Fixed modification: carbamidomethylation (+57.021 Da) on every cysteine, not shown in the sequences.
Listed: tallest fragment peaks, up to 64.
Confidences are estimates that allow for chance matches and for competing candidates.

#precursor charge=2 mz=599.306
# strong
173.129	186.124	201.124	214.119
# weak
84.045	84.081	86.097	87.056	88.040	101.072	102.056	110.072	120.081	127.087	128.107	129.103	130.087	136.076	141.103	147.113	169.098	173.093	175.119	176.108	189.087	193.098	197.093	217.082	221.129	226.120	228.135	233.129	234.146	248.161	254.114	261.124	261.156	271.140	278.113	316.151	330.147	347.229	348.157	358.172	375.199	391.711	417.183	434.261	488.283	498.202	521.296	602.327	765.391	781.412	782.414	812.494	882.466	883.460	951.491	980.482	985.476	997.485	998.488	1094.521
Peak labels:
* 84.081 = K-NH3 immonium
* 88.040 = D immonium
* 129.103 = y(1)-H2O
* 130.087 = y(1)-NH3
* 136.076 = Y immonium
* 147.113 = y(1)
* 173.129 = a(2)
* 201.124 = b(2)
* 248.161 = y(2)
* 316.151 = b(3)
* 330.147 = internal-PYS-H2O
* 347.229 = y(3)
* 348.157 = internal-PYS
* 434.261 = y(4)
* 521.296 = y(5)
* 781.412 = y(7)
* 882.466 = y(8)
* 997.485 = y(9)
Candidates:
1) TVDTPYSSVTK (99%)
PTMs: none
Chemical formula: C52H84N12O20
Calculated mass: 1196.5925 Da
Cleavages seen: 8 of 10
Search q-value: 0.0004

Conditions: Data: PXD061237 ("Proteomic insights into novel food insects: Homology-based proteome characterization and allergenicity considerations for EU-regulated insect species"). Sample details: material: dried whole insect powder. Enzyme used for proteolysis: trypsin. These spectra were measured on Q Exactive HF.